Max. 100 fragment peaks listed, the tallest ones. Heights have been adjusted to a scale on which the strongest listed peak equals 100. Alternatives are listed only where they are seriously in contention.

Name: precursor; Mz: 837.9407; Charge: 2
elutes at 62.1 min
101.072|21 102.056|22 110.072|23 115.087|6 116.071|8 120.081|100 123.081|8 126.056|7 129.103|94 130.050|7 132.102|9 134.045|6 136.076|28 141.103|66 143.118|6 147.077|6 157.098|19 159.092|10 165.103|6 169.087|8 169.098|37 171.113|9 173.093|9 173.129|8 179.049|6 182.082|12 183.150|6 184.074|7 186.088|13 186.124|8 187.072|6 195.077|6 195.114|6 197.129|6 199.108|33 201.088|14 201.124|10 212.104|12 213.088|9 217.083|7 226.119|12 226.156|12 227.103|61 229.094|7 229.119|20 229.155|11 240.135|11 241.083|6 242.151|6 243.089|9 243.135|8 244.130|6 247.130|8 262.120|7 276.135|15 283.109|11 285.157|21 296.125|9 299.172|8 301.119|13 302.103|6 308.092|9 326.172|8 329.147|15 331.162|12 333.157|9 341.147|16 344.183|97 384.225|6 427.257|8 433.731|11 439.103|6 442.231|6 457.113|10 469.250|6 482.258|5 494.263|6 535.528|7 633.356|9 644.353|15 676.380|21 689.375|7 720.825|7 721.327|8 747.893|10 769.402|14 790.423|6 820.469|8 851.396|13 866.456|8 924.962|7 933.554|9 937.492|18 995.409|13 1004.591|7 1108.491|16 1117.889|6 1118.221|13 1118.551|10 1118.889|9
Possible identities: {"AEQIKHILANFNNY": 0.99}
Mods: none
Elemental formula: C76H115N21O22
Intensity explained: 21%
Bonds covered: 9 of 13
Order not shown by the fragments: A1-E2, K5-I7, N10-F11
Peaks accounted for: 101.072 (imm(Q)) | 102.056 (imm(E)) | 110.072 (imm(H)) | 120.081 (imm(F)) | 136.076 (imm(Y)) | 173.093 (a2) | 182.082 (y1) | 201.088 (b2) | 296.125 (y2) | 329.147 (b3) | 442.231 (b4) | 633.356 (b11^2) | 689.375 (b6-18) | 820.469 (b7) | 933.554 (b8) | 1004.591 (b9)

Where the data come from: Taxonomy: Mus musculus. Sample details: material: brain; strain: C57BL/KS; genotype: Lepr db/+; health: lean control; time: age 15 weeks. The experiment did not involve protease digestion of the sample. Fragmentation type: HCD.